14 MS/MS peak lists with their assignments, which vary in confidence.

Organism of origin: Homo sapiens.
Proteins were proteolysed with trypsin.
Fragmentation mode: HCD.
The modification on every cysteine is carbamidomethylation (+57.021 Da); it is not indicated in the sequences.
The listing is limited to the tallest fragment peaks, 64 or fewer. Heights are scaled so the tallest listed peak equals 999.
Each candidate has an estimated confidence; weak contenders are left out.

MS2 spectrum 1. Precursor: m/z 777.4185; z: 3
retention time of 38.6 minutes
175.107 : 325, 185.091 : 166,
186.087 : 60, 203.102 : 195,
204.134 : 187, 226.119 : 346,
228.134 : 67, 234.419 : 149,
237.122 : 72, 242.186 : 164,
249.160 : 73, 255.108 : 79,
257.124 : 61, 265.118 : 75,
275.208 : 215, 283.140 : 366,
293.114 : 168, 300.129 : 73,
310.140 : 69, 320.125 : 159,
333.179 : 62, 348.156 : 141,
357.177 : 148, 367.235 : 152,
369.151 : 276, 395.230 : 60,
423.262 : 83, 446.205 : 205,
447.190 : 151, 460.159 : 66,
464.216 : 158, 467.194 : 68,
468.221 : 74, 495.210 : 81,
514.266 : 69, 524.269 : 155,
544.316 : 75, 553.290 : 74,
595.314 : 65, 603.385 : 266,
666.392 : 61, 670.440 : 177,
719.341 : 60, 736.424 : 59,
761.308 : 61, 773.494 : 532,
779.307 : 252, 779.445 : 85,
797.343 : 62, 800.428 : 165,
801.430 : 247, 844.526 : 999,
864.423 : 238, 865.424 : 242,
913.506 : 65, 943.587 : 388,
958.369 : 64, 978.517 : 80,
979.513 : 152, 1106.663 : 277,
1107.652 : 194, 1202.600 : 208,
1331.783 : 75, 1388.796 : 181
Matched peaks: 275.208 [y2], 603.385 [y5], 773.494 [y7], 844.526 [y8], 943.587 [y9], 1106.663 [y10], 1331.783 [y12], 666.392 [y12^2], 1388.796 [y13], 203.102 [b2], 495.210 [b4], 864.423 [b15^2], 185.091 [b2-H2O], 348.156 [b3-H2O], 175.107 [a2], 228.134 [VAG internal], 283.140 [GPQ internal], 446.205 [GPQY internal], 464.216 [YEK[+43.0058] internal]
Top candidate: TTYEK[+43.0058]YLGPQYVAGITNLKK, favoured or [+43.0058]-TTYEKYLGPQYVAGITNLKK, outside chance
These differ only in where the modification sits.
Species: Homo sapiens

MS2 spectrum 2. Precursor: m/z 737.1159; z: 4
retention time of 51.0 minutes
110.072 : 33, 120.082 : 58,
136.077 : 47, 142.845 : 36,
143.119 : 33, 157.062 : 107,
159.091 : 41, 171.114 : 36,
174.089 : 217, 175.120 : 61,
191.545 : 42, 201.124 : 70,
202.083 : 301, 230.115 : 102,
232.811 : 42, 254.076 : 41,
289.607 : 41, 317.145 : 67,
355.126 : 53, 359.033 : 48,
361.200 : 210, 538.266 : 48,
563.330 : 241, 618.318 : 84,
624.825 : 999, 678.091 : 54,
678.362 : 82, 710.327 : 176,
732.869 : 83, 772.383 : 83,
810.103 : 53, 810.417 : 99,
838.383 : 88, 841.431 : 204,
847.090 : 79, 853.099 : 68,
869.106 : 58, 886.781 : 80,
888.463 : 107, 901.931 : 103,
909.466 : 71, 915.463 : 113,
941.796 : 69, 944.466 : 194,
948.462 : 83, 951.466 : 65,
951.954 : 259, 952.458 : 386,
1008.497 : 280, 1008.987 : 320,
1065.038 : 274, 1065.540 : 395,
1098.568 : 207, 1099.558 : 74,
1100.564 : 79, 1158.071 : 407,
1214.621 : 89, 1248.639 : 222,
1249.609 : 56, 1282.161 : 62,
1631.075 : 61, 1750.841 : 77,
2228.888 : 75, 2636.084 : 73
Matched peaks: 175.120 [y1], 563.330 [y4], 678.362 [y5], 841.431 [y6], 1098.568 [y9], 618.318 [y10^2], 951.954 [y15^2], 1008.497 [y16^2], 1065.038 [y17^2], 1158.071 [y18^2], 772.383 [y18^3], 1214.621 [y19^2], 915.463 [y22^3], 944.466 [y23^3], 202.083 [b2], 174.089 [a2], 732.869 [precursor-NH3^4], 317.145 [STQ internal], 110.072 [imm(H)], 120.082 [imm(F)], 136.077 [imm(Y)], 159.091 [imm(W)], 952.458 [y15^2 M+1], 1065.540 [y17^2 M+1]
Top candidate: NSSTQLWLITHYHEHGSLYDFLQR, secure
Modified residues: none | Formula: C134H193N37O39 | Explained intensity: 50% | Bonds covered: 13 of 23 | Species: Homo sapiens

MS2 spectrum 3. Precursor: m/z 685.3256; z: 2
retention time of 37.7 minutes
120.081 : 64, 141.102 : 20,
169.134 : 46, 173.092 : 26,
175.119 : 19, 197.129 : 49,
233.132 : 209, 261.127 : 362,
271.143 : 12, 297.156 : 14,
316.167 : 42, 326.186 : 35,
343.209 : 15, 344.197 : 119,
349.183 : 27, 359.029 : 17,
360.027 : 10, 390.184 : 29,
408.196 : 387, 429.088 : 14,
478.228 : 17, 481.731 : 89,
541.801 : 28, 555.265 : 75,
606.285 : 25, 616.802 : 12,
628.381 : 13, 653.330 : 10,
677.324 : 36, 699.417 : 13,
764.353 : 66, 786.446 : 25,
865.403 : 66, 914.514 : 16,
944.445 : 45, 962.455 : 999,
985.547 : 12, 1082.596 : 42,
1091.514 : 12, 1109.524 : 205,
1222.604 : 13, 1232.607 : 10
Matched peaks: 175.119 [y1], 349.183 [y3], 478.228 [y4], 677.324 [y6], 865.403 [y8], 962.455 [y9], 481.731 [y9^2], 1109.524 [y10], 555.265 [y10^2], 1222.604 [y11], 261.127 [b2], 408.196 [b3], 944.445 [y9-H2O], 1091.514 [y10-H2O], 197.129 [b2-CH4SO], 344.197 [b3-CH4SO], 390.184 [b3-H2O], 233.132 [a2], 653.330 [precursor-CH4SO^2], 120.081 [imm(F)]
Top candidate: M[+15.9949]LFPTSAQESSR, secure
Modified residues: oxidation on M1 | Formula: C57H92N16O21S | Explained intensity: 85% | Bonds covered: 8 of 11 | Species: Homo sapiens

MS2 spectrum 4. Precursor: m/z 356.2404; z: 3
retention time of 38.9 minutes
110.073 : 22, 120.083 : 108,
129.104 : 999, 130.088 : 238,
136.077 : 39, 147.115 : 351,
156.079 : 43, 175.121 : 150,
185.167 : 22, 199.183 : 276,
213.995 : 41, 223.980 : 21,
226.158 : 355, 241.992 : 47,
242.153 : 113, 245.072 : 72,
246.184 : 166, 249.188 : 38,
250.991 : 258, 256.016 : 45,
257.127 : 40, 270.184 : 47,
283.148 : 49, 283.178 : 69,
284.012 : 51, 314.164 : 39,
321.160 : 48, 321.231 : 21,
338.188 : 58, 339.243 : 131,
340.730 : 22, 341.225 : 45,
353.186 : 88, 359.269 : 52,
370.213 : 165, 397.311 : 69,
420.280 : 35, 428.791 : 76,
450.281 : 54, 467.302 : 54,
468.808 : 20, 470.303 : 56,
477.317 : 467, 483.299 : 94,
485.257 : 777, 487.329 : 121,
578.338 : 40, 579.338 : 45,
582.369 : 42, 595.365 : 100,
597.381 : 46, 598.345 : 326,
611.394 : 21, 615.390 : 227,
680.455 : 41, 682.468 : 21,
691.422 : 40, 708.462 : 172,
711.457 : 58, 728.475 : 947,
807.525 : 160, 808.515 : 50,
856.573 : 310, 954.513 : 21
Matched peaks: 147.115 [y1], 246.184 [y2], 359.269 [y3], 487.329 [y4], 615.390 [y5], 728.475 [y6], 856.573 [y7], 428.791 [y7^2], 477.317 [y8^2], 339.243 [b3], 129.104 [y1-H2O], 130.088 [y1-NH3], 470.303 [y4-NH3], 420.280 [y7-NH3^2], 468.808 [y8-NH3^2], 321.231 [b3-H2O], 691.422 [b6-NH3], 226.158 [PK internal], 242.153 [IQ internal], 257.127 [QQ internal], 341.225 [QLV internal], 370.213 [IQQ internal], 467.302 [PKIQ internal], 483.299 [IQQL internal], 595.365 [PKIQQ internal]
Top candidate: IPKIQQLVK, secure
Modified residues: none | Formula: C50H91N13O12 | Explained intensity: 59% | Bonds covered: 8 of 8 | Species: Homo sapiens

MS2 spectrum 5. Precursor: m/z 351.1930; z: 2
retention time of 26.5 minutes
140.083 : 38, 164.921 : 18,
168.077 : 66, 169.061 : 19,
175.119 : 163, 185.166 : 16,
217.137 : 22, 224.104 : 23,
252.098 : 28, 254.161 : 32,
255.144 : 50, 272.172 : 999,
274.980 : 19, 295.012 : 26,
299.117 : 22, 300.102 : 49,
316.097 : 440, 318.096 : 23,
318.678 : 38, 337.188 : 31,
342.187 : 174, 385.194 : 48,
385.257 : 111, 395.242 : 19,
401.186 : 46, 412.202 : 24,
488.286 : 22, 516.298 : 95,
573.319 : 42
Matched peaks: 175.119 [y1], 272.172 [y2], 385.257 [y3], 516.298 [y4], 573.319 [y5], 254.161 [y2-H2O], 255.144 [y2-NH3], 168.077 [b2-H2O], 169.061 [b2-NH3], 299.117 [b3-H2O], 300.102 [b3-NH3], 412.202 [b4-H2O], 342.187 [precursor-H2O^2]
Top candidate: QGMIPR, secure
Modified residues: none | Formula: C29H52N10O8S | Explained intensity: 68% | Bonds covered: 5 of 5 | Species: Homo sapiens

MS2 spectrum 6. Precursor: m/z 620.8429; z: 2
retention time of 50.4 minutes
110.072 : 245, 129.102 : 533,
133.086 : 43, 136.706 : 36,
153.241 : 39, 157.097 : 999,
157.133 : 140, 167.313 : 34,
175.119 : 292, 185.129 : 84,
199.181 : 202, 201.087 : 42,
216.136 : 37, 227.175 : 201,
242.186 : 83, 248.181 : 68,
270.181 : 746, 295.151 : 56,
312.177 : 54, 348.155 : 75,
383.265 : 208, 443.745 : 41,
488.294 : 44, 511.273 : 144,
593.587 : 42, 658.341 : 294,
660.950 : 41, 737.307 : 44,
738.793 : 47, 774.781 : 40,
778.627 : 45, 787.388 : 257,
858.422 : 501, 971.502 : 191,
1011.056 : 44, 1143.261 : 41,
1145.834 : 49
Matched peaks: 175.119 [y1], 312.177 [y2], 511.273 [y4], 658.341 [y5], 787.388 [y6], 858.422 [y7], 971.502 [y8], 157.097 [b1], 270.181 [b2], 383.265 [b3], 295.151 [y2-NH3], 129.102 [a1], 242.186 [a2], 157.133 [LA-CO internal], 185.129 [LA internal], 199.181 [LL-CO internal], 201.087 [AE internal], 227.175 [LL internal], 348.155 [AEF internal], 110.072 [imm(H)]
Top candidate: [+43.0058]-LLLAEFAQHR, secure
Modified residues: carbamylation on the N-terminus | Formula: C56H89N17O15 | Explained intensity: 88% | Bonds covered: 8 of 9 | Species: Homo sapiens

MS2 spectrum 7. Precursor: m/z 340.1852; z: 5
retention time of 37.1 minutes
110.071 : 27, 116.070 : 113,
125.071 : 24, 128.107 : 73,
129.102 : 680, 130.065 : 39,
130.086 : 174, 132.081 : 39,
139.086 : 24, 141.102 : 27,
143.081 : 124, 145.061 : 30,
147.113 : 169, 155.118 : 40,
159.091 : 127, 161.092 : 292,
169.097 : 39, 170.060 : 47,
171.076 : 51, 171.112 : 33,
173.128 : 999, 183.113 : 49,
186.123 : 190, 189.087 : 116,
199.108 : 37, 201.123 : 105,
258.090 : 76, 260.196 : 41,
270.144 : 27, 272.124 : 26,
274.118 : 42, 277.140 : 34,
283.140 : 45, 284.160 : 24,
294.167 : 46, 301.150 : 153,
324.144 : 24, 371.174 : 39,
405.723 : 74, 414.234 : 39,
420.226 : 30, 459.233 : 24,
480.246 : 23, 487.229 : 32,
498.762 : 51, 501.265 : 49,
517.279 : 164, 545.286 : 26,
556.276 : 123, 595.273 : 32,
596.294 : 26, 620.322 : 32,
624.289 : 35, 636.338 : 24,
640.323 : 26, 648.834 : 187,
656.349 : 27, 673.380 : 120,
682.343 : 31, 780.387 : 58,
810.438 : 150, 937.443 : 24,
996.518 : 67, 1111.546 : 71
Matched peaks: 147.113 [y1], 260.196 [y2], 420.226 [y3], 517.279 [y4], 673.380 [y5], 810.438 [y6], 405.723 [y6^2], 996.518 [y7], 498.762 [y7^2], 1111.546 [y8], 556.276 [y8^2], 620.322 [y9^2], 648.834 [y10^2], 201.123 [b2], 129.102 [y1-H2O], 130.086 [y1-NH3], 656.349 [y5-NH3], 640.323 [y10-NH3^2], 183.113 [b2-H2O], 270.144 [b3-H2O], 173.128 [a2], 161.092 [TS-CO internal], 171.076 [TS-H2O internal], 171.112 [LG internal], 186.123 [GK internal], 189.087 [TS internal], 258.090 [PC internal], 294.167 [HR internal], 301.150 [GKD internal], 324.144 [WH internal], 371.174 [PCL internal], 414.234 [LGKD internal], 480.246 [WHR internal], 487.229 [GKDW internal], 595.273 [DWHR internal], 110.071 [imm(H)], 159.091 [imm(W)]
Top candidate: VTSLGKDWHRPCLK, secure
Modified residues: only the fixed ones | Formula: C75H121N23O20S | Explained intensity: 81% | Bonds covered: 11 of 13 | Species: Homo sapiens

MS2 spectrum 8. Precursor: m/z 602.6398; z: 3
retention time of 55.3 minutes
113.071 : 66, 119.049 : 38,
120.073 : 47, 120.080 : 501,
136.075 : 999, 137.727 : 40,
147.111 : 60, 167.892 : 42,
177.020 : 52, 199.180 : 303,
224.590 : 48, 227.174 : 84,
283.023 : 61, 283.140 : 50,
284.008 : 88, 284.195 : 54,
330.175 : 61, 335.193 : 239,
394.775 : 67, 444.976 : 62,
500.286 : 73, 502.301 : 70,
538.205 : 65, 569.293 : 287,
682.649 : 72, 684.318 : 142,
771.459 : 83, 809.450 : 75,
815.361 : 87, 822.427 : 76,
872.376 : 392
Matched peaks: 147.111 [y1], 335.193 [y3], 569.293 [y5], 684.318 [y6], 815.361 [y7], 872.376 [y8], 227.174 [b2], 199.180 [a2], 284.195 [LLG internal], 120.080 [imm(F)], 136.075 [imm(Y)]
Top candidate: ILLGLNFYGMDYATSK, probable
Modified residues: none | Formula: C84H128N18O24S | Explained intensity: 72% | Bonds covered: 7 of 15 | Species: Homo sapiens

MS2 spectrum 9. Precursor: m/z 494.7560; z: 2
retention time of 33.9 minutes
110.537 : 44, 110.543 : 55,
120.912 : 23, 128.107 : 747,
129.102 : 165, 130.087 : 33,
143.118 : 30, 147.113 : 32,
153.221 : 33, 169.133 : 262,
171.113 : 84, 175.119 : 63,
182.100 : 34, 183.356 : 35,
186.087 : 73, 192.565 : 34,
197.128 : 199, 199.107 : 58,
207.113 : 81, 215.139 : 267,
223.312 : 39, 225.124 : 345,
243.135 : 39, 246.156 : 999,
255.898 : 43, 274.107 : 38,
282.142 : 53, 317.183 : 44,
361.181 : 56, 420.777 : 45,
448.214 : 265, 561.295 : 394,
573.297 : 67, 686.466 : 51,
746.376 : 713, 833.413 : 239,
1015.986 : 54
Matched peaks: 175.119 [y1], 246.156 [y2], 361.181 [y3], 448.214 [y4], 561.295 [y5], 746.376 [y7], 833.413 [y8], 243.135 [b2], 225.124 [b2-H2O], 282.142 [b3-H2O], 128.107 [a1], 215.139 [a2], 186.087 [GQ internal]
Top candidate: [+42.0106]-LSGQLSDAR, secure
Modified residues: acetylation on the N-terminus | Formula: C40H69N13O16 | Explained intensity: 73% | Bonds covered: 7 of 8 | Species: Homo sapiens

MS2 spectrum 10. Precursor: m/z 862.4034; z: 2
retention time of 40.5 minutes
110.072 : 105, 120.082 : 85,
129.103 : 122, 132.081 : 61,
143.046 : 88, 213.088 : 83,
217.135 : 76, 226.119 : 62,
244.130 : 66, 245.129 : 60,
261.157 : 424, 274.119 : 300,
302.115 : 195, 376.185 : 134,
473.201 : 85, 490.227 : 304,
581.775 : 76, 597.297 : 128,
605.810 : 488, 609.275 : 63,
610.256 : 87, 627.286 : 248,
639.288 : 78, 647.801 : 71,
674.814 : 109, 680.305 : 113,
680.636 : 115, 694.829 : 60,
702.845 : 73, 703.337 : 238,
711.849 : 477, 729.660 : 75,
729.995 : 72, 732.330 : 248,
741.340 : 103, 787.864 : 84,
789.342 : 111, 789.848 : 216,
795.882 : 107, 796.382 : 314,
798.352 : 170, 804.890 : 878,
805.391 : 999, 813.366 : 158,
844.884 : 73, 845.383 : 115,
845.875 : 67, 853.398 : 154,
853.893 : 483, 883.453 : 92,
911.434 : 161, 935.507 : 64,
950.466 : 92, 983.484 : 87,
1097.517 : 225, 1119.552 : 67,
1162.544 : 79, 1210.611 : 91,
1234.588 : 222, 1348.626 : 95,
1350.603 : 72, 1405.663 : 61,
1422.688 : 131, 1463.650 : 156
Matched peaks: 261.157 [y2], 376.185 [y3], 490.227 [y4], 627.286 [y5], 813.366 [y6], 1210.611 [y10], 605.810 [y10^2], 1422.688 [y12], 711.849 [y12^2], 804.890 [y13^2], 302.115 [b2], 741.340 [b6], 798.352 [b7], 911.434 [b8], 1097.517 [b9], 1234.588 [b10], 1348.626 [b11], 674.814 [b11^2], 1463.650 [b12], 732.330 [b12^2], 129.103 [y1-H2O], 244.130 [y2-NH3], 473.201 [y4-NH3], 609.275 [y5-H2O], 610.256 [y5-NH3], 597.297 [y10-NH3^2], 1405.663 [y12-NH3], 702.845 [y12-H2O^2], 703.337 [y12-NH3^2], 795.882 [y13-H2O^2], 796.382 [y13-NH3^2], 274.119 [a2], 853.398 [precursor-H2O^2], 853.893 [precursor-NH3^2], 213.088 [PD internal], 110.072 [imm(H)], 805.391 [y13^2 M+1]
Top candidate: DWPDARGIWHNDNK, secure
Modified residues: none | Formula: C76H106N24O23 | Explained intensity: 79% | Bonds covered: 10 of 13

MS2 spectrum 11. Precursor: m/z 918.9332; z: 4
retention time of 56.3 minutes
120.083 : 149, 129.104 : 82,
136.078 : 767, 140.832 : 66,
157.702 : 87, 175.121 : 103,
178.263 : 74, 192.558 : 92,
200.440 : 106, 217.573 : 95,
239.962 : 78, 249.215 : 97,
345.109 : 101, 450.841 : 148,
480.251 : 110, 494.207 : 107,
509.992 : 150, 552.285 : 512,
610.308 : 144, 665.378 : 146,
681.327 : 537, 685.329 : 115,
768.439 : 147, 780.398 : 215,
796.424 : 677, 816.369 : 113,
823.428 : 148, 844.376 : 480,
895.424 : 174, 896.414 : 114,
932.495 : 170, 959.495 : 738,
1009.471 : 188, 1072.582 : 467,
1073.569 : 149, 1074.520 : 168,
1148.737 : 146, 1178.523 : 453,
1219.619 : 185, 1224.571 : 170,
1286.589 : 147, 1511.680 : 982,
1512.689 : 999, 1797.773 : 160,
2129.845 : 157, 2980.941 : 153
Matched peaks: 175.121 [y1], 552.285 [y4], 681.327 [y5], 780.398 [y6], 895.424 [y7], 1009.471 [y8], 1511.680 [y12], 665.378 [b7], 796.424 [b8], 959.495 [b9], 480.251 [b9^2], 1072.582 [b10], 1219.619 [b11], 610.308 [b11^2], 120.083 [imm(F)], 136.078 [imm(Y)], 1512.689 [y12 M+1]
Top candidate: PVRPSGAMYLM[+15.9949]VGIEMEHFPEFENDVEFTER, probable
Modified residues: oxidation on M11 | Formula: C163H242N40O51S3 | Explained intensity: 62% | Bonds covered: 12 of 30 | Species: Homo sapiens

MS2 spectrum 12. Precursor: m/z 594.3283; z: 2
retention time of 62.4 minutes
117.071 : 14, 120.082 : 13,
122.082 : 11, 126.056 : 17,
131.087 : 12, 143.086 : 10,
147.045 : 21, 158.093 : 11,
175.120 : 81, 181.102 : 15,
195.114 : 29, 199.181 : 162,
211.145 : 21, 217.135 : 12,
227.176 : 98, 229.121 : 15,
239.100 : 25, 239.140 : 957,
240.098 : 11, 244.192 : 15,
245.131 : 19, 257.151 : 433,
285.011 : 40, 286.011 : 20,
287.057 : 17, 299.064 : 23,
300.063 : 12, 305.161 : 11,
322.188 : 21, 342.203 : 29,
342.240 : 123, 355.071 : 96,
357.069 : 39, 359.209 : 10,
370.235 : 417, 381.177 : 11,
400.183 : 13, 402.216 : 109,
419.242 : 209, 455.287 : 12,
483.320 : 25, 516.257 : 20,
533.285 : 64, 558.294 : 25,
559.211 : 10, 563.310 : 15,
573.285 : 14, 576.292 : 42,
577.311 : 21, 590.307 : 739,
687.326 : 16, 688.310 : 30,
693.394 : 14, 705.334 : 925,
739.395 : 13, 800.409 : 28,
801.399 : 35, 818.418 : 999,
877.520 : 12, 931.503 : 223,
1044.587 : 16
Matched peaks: 175.120 [y1], 322.188 [y2], 419.242 [y3], 533.285 [y4], 590.307 [y5], 705.334 [y6], 818.418 [y7], 931.503 [y8], 1044.587 [y9], 257.151 [b2], 370.235 [b3], 483.320 [b4], 158.093 [y1-NH3], 305.161 [y2-NH3], 402.216 [y3-NH3], 516.257 [y4-NH3], 573.285 [y5-NH3], 687.326 [y6-H2O], 688.310 [y6-NH3], 800.409 [y7-H2O], 801.399 [y7-NH3], 239.140 [b2-H2O], 342.240 [a3], 199.181 [LL-CO internal], 217.135 [PF-CO internal], 227.176 [LL internal], 229.121 [LD internal], 245.131 [PF internal], 342.203 [LLD internal], 400.183 [LDGN internal], 455.287 [LLLD internal], 120.082 [imm(F)]
Top candidate: [+42.0106]-TLLLDGNPFR, secure
Modified residues: acetylation on the N-terminus | Formula: C54H86N14O16 | Explained intensity: 90% | Bonds covered: 9 of 9 | Species: Homo sapiens

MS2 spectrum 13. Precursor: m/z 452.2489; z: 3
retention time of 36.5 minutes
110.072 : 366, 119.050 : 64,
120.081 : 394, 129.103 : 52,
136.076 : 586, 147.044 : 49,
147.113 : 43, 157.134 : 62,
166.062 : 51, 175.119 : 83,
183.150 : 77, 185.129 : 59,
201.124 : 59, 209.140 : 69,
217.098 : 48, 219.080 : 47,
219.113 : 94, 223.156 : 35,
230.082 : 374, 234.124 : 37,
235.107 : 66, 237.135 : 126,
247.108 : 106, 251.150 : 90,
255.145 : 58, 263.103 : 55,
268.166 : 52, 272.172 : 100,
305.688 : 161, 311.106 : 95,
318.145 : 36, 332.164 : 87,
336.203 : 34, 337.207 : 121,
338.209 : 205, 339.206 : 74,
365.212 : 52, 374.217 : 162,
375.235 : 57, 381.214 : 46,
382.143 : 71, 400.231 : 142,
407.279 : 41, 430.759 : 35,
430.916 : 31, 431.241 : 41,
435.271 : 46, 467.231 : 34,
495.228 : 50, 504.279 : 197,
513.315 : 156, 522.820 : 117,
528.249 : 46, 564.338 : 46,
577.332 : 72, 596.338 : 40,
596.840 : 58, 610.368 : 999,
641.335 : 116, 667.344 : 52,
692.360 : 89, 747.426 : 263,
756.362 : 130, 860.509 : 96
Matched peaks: 175.119 [y1], 272.172 [y2], 400.231 [y3], 513.315 [y4], 610.368 [y5], 305.688 [y5^2], 747.426 [y6], 374.217 [y6^2], 860.509 [y7], 430.759 [y7^2], 522.820 [y9^2], 596.338 [y10^2], 311.106 [b2], 382.143 [b3], 495.228 [b4], 255.145 [y2-NH3], 564.338 [y10-CH4SO^2], 247.108 [b2-CH4SO], 318.145 [b3-CH4SO], 467.231 [a4], 430.916 [precursor-CH4SO^3], 157.134 [AI-CO internal], 185.129 [AI internal], 219.080 [M[+15.9949]A internal], 223.156 [IH-CO internal], 251.150 [IH internal], 332.164 [M[+15.9949]AI internal], 339.206 [PLQ internal], 435.271 [AIIH internal], 110.072 [imm(H)], 136.076 [imm(Y)]
Top candidate: YM[+15.9949]AIIHPLQPR, secure
Modified residues: oxidation on M2 | Formula: C62H99N17O15S | Explained intensity: 59% | Bonds covered: 10 of 10 | Species: Homo sapiens

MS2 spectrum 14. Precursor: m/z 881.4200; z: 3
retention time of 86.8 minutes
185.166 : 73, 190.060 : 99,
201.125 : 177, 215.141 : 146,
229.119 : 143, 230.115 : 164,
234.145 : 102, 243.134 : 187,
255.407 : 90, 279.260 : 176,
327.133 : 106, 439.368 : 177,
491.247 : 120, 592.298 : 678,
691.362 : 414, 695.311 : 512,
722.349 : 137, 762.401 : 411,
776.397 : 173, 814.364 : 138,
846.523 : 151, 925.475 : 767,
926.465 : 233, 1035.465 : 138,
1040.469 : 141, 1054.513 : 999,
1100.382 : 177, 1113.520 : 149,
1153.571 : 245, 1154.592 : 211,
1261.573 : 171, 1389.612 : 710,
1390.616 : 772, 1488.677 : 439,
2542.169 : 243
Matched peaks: 234.145 [y2], 491.247 [y4], 592.298 [y5], 691.362 [y6], 762.401 [y7], 925.475 [y8], 1054.513 [y9], 1153.571 [y10], 1389.612 [b12], 695.311 [b12^2], 1488.677 [b13], 201.125 [VT internal], 229.119 [DL internal], 230.115 [TQ internal], 1390.616 [b12 M+1]
Top candidate: FDLVYHNENGAEVVEYAVTQESK via the M+1 peak, favoured or FDLVYHNEN[+0.9840]GAEVVEYAVTQESK, outside chance
Species: Homo sapiens